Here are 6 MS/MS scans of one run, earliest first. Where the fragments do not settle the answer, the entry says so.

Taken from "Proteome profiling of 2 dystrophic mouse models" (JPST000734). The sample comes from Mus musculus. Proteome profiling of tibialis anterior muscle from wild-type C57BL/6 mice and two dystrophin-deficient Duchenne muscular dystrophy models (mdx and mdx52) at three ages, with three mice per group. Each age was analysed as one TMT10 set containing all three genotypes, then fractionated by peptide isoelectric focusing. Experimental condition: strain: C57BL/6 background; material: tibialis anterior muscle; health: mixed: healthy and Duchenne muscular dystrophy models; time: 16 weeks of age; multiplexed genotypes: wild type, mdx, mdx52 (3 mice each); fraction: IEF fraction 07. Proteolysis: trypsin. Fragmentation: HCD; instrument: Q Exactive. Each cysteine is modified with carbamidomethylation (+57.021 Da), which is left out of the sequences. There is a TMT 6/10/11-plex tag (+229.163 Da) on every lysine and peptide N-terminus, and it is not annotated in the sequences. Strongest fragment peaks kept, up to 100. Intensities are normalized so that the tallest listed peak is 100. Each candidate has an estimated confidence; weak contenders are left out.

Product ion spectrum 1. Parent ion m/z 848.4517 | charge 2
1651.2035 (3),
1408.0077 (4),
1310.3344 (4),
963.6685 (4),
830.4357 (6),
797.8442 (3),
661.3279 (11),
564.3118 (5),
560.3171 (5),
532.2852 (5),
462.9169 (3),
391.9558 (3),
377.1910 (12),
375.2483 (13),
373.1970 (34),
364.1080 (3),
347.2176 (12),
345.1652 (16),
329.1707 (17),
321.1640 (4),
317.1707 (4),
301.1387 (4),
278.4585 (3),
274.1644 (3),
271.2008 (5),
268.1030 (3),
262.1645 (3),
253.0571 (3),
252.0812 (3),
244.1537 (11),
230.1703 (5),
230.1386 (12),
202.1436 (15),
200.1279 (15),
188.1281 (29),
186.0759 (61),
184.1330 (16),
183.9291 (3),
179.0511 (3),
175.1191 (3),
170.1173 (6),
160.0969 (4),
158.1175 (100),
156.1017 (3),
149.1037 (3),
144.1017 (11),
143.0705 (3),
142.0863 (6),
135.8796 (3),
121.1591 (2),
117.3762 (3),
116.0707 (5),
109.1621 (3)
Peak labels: no ion series assigned
Peptide call: no confident match

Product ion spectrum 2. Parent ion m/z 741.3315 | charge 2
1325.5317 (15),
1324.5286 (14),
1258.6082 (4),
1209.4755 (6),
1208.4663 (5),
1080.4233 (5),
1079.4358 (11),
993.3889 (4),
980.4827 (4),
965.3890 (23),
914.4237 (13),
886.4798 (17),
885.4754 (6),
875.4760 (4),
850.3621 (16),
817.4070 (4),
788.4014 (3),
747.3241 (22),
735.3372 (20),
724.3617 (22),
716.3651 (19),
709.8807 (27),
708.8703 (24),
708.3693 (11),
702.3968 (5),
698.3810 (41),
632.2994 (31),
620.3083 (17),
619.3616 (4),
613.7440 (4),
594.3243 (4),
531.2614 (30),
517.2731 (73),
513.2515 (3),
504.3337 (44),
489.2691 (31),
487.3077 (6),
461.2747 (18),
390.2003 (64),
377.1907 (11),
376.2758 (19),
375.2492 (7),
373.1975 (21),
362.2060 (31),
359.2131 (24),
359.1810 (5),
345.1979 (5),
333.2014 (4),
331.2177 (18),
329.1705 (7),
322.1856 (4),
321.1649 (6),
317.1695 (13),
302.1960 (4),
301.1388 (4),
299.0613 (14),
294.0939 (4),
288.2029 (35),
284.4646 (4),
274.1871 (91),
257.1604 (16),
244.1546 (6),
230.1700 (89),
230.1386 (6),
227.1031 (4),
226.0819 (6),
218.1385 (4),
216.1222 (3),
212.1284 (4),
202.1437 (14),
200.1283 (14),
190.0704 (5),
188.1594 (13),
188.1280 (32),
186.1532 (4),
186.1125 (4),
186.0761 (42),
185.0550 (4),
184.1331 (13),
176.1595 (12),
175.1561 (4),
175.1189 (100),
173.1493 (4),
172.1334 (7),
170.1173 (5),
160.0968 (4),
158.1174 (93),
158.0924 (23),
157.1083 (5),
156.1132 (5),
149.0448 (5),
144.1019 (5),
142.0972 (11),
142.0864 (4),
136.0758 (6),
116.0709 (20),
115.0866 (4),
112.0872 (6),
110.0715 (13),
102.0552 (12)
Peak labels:
- y1 +R, 175.1189
- y2 +V, 274.1871
- y4 +NE, 517.2731
- y5 +D, 632.2994
- y6 +D, 747.3241
- y8 +MD, 993.3889
- b1 +C, 390.2003
- b2 +V, 489.2691
- b3 +M, 620.3083
- b4 +D, 735.3372
- b5 +D, 850.3621
- b6 +D, 965.3890
- b7 +N, 1079.4358
- b8 +E, 1208.4663
- y1-H2O, 157.1083
- y1-NH3, 158.0924
- y2-NH3, 257.1604
- a1, 362.2060
- a2, 461.2747
- imm. E, 102.0552
- imm. R-NH3, 112.0872
- intact tag, 230.1700
- b8 iso1, 1209.4755
Peptide call: CVMDDDNEVR - 0.99

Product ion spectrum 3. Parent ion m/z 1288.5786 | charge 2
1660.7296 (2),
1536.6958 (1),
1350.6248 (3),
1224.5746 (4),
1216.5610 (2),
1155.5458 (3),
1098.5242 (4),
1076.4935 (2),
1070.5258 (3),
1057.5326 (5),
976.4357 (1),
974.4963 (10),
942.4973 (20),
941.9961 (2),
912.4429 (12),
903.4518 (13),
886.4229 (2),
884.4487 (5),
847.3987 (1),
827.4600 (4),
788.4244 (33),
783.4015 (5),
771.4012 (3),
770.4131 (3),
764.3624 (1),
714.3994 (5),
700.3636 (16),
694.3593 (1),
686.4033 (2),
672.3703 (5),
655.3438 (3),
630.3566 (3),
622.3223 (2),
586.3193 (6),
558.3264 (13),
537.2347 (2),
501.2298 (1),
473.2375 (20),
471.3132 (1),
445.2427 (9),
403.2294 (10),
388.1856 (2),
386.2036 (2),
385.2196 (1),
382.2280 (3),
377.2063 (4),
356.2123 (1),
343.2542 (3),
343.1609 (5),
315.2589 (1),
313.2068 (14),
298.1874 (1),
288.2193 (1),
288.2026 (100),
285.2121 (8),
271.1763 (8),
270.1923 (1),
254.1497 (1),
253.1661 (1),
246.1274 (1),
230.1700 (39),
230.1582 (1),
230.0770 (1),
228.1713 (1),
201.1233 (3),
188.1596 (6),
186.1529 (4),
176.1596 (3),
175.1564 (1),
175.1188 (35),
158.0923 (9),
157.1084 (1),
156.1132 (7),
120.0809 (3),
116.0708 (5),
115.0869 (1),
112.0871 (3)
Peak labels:
- y1 +R, 175.1188
- y2 +I, 288.2026
- y3 +D, 403.2294
- y5 +LN, 630.3566
- y7 +GT, 788.4244
- y8 +D, 903.4518
- y13, 1350.6248
- y14 +W, 1536.6958
- b1 +M[Oxidation], 377.2063
- b2 +C, 537.2347
- b4 +IN, 764.3624
- y1-H2O, 157.1084
- y1-NH3, 158.0923
- y2-H2O, 270.1923
- y2-NH3, 271.1763
- y3-H2O, 385.2196
- y3-NH3, 386.2036
- y7-H2O, 770.4131
- y7-NH3, 771.4012
- y8-NH3, 886.4229
- b2-CH4SO, 473.2375
- b3-CH4SO, 586.3193
- b4-CH4SO, 700.3636
- b5-CH4SO, 847.3987
- b6-CH4SO, 976.4357
- a3, 622.3223
- int(ND), 230.0770
- int(LND), 343.1609
- imm. R-NH3, 112.0871
- imm. F, 120.0809
- intact tag, 230.1700
Peptide call: M[Oxidation]CINM[Oxidation]EWGAFGDDGTLNDIR - 0.99

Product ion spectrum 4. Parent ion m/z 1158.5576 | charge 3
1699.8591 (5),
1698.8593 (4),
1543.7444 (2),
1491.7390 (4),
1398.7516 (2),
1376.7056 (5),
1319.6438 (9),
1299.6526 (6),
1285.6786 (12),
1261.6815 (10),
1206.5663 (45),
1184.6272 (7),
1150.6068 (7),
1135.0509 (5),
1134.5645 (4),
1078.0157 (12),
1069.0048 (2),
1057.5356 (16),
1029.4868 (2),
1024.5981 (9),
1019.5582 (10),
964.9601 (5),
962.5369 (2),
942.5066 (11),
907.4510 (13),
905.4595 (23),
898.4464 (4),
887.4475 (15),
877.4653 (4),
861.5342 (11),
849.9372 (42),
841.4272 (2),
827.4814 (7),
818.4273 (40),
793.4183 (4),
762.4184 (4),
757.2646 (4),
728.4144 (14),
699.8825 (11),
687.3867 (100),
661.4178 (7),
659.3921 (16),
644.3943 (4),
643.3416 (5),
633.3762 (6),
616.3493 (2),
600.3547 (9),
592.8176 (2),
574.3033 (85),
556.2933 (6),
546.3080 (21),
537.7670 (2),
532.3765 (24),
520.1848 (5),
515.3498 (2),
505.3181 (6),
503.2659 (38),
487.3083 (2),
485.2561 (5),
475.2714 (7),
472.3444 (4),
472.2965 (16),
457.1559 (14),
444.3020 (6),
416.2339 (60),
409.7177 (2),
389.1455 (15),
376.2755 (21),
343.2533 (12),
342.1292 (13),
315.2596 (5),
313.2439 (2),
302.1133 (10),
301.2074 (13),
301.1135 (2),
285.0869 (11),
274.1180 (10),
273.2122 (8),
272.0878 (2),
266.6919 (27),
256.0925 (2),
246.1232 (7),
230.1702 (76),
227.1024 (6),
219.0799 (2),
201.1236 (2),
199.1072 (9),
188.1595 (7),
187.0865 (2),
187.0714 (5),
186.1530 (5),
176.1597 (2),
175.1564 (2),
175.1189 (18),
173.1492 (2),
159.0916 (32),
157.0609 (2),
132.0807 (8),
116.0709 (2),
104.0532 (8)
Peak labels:
- y1 +R, 175.1189
- y2 +K, 532.3765
- y2²⁺, 266.6919
- y3 +E, 661.4178
- y5 +SI, 861.5342
- y6 +Y, 1024.5981
- y7 +C, 1184.6272
- y7²⁺, 592.8176
- y8 +T, 1285.6786
- y8²⁺, 643.3416
- y9 +I, 1398.7516
- y9²⁺, 699.8825
- y13, 1698.8593
- y13²⁺, 849.9372
- y14²⁺ +D, 907.4510
- y15²⁺ +D, 964.9601
- y16²⁺ +E, 1029.4868
- y17²⁺ +P, 1078.0157
- b1 +A, 301.2074
- b2 +D, 416.2339
- b3 +S, 503.2659
- b4 +A, 574.3033
- b5 +I, 687.3867
- b6 +M, 818.4273
- b7 +S, 905.4595
- b9 +WD, 1206.5663
- b10 +I, 1319.6438
- y2-NH3, 515.3498
- y3-NH3, 644.3943
- y13-NH3²⁺, 841.4272
- y14-H2O²⁺, 898.4464
- y17-H2O²⁺, 1069.0048
- b3-H2O, 485.2561
- b4-H2O, 556.2933
- b7-H2O, 887.4475
- a1, 273.2122
- a3, 475.2714
- a4, 546.3080
- a5, 659.3921
- a7, 877.4653
- int(GE), 187.0714
- int(PE-CO), 199.1072
- int(SI), 201.1236
- int(MS), 219.0799
- int(PE), 227.1024
- int(SW-CO), 246.1232
- int(SW), 274.1180
- int(GGGE), 301.1135
- int(WD), 302.1133
- int(PED), 342.1292
- int(SWD), 389.1455
- int(PEDD), 457.1559
- int(EK), 487.3083
- int(MSWD), 520.1848
- imm. M, 104.0532
- imm. W, 159.0916
- intact tag, 230.1702
- y13 iso1, 1699.8591
Peptide call: ADSAIMSWDIPEDDGGGEITCYSIEKR - 0.99

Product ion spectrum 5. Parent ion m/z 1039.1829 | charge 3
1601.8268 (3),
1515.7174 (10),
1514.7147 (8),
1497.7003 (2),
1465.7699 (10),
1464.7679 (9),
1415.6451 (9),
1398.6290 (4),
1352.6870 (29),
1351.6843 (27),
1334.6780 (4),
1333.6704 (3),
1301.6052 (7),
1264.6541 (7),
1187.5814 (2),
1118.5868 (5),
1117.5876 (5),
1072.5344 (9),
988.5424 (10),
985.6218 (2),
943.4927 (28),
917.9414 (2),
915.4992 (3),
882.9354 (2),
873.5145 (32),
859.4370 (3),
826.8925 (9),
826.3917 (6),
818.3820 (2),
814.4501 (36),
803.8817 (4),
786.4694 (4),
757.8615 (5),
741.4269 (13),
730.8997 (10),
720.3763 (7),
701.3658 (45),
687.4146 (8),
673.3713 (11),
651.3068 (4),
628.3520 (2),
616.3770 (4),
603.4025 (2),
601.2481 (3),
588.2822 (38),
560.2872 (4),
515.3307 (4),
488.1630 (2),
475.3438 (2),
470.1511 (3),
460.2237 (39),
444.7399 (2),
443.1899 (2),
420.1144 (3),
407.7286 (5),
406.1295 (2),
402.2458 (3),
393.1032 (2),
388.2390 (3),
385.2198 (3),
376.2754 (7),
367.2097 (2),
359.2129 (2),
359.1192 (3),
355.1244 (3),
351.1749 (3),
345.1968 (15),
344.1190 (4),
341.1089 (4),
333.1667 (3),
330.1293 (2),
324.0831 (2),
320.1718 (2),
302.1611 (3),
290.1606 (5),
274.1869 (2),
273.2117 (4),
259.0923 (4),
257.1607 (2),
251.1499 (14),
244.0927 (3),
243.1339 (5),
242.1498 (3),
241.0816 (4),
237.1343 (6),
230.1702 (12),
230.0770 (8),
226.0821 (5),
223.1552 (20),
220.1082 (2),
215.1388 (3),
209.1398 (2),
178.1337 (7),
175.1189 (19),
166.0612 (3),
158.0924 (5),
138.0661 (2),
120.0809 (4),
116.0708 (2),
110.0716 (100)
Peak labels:
- y1 +R, 175.1189
- y2 +V, 274.1869
- y3 +Q, 402.2458
- y4 +L, 515.3307
- y5 +T, 616.3770
- y6 +A, 687.4146
- y8 +SV, 873.5145
- y9 +D, 988.5424
- y10 +E, 1117.5876
- y11 +F, 1264.6541
- y12 +S, 1351.6843
- y13 +I, 1464.7679
- y14 +H, 1601.8268
- b1 +D, 345.1968
- b2 +D, 460.2237
- b3 +Q, 588.2822
- b4 +I, 701.3658
- b5 +L, 814.4501
- b6 +E, 943.4927
- b7 +E, 1072.5344
- b9 +ND, 1301.6052
- b10 +N, 1415.6451
- b11 +V, 1514.7147
- b12²⁺ +H, 826.3917
- b13²⁺ +I, 882.9354
- y1-NH3, 158.0924
- y2-NH3, 257.1607
- y3-NH3, 385.2198
- y12-H2O, 1333.6704
- b10-NH3, 1398.6290
- b11-NH3, 1497.7003
- b14-NH3²⁺, 917.9414
- a3, 560.2872
- a4, 673.3713
- a6, 915.4992
- int(VH-CO), 209.1398
- int(TL), 215.1388
- int(HI-CO), 223.1552
- int(ND), 230.0770
- int(VH), 237.1343
- int(EE-H2O), 241.0816
- int(QI), 242.1498
- int(LE), 243.1339
- int(DQ), 244.0927
- int(HI), 251.1499
- int(EE), 259.0923
- int(END-H2O), 341.1089
- int(NDN), 344.1190
- int(NVH), 351.1749
- int(END), 359.1192
- int(NDNV), 443.1899
- int(EEND), 488.1630
- imm. H, 110.0716
- imm. F, 120.0809
- intact tag, 230.1702
- b12²⁺ iso1, 826.8925
- y10 iso1, 1118.5868
- y12-H2O iso1, 1334.6780
- y12 iso1, 1352.6870
- y13 iso1, 1465.7699
- b11 iso1, 1515.7174
Peptide call: DDQILEENDNVHISFEDSVATLQVR - 0.99

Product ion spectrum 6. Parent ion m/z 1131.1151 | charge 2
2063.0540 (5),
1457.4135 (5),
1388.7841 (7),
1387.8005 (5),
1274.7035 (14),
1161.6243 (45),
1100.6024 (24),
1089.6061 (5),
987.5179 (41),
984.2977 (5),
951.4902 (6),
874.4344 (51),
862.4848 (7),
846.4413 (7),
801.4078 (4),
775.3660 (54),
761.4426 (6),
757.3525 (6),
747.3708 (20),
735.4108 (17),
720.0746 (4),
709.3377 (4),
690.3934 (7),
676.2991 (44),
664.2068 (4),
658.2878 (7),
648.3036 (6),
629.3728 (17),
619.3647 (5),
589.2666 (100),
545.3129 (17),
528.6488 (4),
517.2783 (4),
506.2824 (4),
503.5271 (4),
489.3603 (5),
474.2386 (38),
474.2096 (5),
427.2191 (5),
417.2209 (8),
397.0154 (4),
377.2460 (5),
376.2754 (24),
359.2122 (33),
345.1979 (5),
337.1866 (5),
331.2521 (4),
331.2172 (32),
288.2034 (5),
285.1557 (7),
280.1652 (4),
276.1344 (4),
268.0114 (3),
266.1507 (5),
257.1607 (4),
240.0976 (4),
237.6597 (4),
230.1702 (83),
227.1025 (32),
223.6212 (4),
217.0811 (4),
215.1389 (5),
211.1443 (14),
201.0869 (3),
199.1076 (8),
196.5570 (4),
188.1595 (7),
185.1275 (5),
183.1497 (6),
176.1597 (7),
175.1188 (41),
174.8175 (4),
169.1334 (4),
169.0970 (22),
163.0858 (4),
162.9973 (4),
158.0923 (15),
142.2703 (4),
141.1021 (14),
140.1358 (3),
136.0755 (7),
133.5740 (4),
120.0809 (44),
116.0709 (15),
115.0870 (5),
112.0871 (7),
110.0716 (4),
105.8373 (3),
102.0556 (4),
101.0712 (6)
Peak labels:
- y1 +R, 175.1188
- y6, 735.4108
- y8 +SE, 951.4902
- y10 +PL, 1161.6243
- y11 +I, 1274.7035
- y12 +L, 1387.8005
- b1 +E, 359.2122
- b2 +D, 474.2386
- b3 +D, 589.2666
- b4 +S, 676.2991
- b5 +V, 775.3660
- b6 +V, 874.4344
- b7 +L, 987.5179
- b8 +I, 1100.6024
- y1-NH3, 158.0923
- y7-H2O, 846.4413
- b4-H2O, 658.2878
- b5-H2O, 757.3525
- a1, 331.2172
- a4, 648.3036
- a5, 747.3708
- int(IP-CO), 183.1497
- int(IP), 211.1443
- int(SE), 217.0811
- int(FQ), 276.1344
- int(PLSE), 427.2191
- imm. Q, 101.0712
- imm. E, 102.0556
- imm. R-NH3, 112.0871
- imm. F, 120.0809
- intact tag, 230.1702
Peptide call: EDDSVVLIPLSEVFQVSR - 0.98